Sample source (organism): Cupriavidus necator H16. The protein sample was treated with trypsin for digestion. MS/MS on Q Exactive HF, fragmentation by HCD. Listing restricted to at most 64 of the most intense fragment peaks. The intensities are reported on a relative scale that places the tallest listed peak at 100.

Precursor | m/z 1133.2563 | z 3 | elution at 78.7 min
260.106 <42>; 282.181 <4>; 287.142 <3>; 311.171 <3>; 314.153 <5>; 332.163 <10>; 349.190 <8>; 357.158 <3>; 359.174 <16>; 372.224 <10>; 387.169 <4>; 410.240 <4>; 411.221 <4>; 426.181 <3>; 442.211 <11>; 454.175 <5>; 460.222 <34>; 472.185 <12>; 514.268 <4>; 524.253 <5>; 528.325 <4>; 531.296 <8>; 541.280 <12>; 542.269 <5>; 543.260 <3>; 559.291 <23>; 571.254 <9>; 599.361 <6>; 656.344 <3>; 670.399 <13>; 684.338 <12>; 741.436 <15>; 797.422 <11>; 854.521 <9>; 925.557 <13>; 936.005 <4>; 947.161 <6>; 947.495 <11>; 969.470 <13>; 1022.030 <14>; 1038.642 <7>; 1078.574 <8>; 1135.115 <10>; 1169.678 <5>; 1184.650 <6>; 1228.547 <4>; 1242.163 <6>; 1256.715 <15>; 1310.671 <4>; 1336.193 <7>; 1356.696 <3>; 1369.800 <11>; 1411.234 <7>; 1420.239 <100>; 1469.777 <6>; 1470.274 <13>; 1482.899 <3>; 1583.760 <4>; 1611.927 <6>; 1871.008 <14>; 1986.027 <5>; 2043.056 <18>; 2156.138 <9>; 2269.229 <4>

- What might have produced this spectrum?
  {"TVMQVPAGMDVLLGN[Deamidated]GSDEIISMLALAAARPGAK": "confident"}

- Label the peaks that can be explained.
  260.106 (int. MQ), 314.153 (b3-H2O), 332.163 (b3), 357.158 (int. PAGM), 359.174 (int. VMQ), 372.224 (y4), 442.211 (b4-H2O), 460.222 (b4), 472.185 (int. PAGMD), 528.325 (y5), 531.296 (a5), 541.280 (b5-H2O), 542.269 (b5-NH3), 559.291 (b5), 571.254 (int. PAGMDV), 599.361 (y6), 656.344 (b6), 670.399 (y7), 741.436 (y8), 854.521 (y9), 925.557 (y10), 936.005 (y19²⁺), 1022.030 (y21²⁺), 1038.642 (y11), 1078.574 (y22²⁺), 1135.115 (y23²⁺), 1169.678 (y12), 1184.650 (y24²⁺), 1242.163 (y25²⁺), 1256.715 (y13), 1336.193 (y27²⁺), 1369.800 (y14), 1411.234 (y29-H2O²⁺), 1420.239 (y29²⁺), 1469.777 (y30²⁺), 1470.274 (y30²⁺ isotope), 1611.927 (y16), 1871.008 (y19), 1986.027 (y20), 2043.056 (y21), 2156.138 (y22), 2269.229 (y23)

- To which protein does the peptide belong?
  Histidinol-phosphate aminotransferase (hisC, Q0K688), residues 77 to 110.

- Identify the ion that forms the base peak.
  The peak at m/z 1420.239 is assigned to y29²⁺, which represents the last 29 residues (PAGMDVLLGNGSDEIISMLALAAARPGAK), charge 2+.

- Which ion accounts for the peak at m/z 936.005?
  The ion at m/z 936.005 is y19²⁺, corresponding to the last 19 residues (GSDEIISMLALAAARPGAK), charge 2+.